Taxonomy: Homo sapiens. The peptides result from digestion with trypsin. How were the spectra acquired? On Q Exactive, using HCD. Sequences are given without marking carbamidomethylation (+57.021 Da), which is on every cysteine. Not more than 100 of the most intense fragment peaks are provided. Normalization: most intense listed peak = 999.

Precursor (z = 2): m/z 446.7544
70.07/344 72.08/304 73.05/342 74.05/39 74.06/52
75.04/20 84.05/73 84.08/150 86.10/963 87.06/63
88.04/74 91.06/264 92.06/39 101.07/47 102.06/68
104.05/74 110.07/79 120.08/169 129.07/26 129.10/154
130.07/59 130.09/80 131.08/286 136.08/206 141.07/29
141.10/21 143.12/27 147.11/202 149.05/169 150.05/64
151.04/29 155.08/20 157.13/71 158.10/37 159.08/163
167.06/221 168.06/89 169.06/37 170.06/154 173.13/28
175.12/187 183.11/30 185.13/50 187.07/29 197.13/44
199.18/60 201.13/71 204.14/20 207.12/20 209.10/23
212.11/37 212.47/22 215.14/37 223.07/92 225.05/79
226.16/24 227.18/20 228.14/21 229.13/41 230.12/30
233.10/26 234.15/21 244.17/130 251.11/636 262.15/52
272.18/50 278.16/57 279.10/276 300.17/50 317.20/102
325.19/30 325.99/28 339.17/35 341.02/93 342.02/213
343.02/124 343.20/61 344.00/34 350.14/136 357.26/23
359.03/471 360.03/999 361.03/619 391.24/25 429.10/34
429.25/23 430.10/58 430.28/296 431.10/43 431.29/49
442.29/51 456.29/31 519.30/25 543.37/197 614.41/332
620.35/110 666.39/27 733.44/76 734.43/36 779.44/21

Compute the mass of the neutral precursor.
Taking the proton mass 1.00728 off the m/z and then multiplying by 2 gives 891.494 Da.

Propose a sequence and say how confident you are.
DYAILAAR
P(correct): 95%

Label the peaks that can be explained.
imm. L/I (86.10), a1 (88.04), imm. Y (136.08), y1-17 (158.10), y1 (175.12), y2-17 (229.13), a2 (251.11), b2 (279.10), y3-17 (300.17), y3 (317.20), b3 (350.14), y4 (430.28), y5 (543.37), y6 (614.41)

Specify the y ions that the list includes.
y1, y3, y4, y5 and y6.

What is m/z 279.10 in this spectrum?
The peak at m/z 279.10 belongs to b2, i.e. the first 2 residues (DY), charge 1+.

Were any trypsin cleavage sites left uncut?
Zero missed sites.

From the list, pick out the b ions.
b2 and b3.